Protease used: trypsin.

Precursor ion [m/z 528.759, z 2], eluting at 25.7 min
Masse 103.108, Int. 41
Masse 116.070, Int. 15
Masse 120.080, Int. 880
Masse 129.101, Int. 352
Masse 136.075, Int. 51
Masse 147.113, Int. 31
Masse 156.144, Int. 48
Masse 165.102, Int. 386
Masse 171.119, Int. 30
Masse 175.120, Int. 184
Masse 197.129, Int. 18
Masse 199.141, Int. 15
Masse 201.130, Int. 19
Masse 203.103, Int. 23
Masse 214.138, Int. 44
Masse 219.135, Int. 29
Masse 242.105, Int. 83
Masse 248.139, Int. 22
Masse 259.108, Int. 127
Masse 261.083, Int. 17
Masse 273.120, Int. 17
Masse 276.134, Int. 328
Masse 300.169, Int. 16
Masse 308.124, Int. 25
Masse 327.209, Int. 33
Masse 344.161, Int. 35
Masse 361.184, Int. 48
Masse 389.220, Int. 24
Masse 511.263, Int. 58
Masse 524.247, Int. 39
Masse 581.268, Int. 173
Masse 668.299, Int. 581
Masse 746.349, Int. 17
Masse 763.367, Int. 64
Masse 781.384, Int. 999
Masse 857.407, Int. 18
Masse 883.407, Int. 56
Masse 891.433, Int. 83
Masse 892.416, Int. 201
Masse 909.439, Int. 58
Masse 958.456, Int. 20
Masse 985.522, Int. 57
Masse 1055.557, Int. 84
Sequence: FQLSGYADR
Match probability: 99%
Close rivals: n/a
Elemental formula: C47H69N13O15; Matched intensity: 72%
Marked peaks: {"120.08": "immonium F", "136.08": "immonium Y", "175.12": "y1", "248.14": "a2", "259.11": "b2-NH3", "273.12": "y2-NH3", "276.13": "b2", "308.12": "int(SGY)", "361.18": "y3", "389.22": "b3", "524.25": "y4", "581.27": "y5", "668.30": "y6", "763.37": "y7-H2O", "781.38": "y7", "891.43": "y8-H2O", "892.42": "y8-NH3", "909.44": "y8"}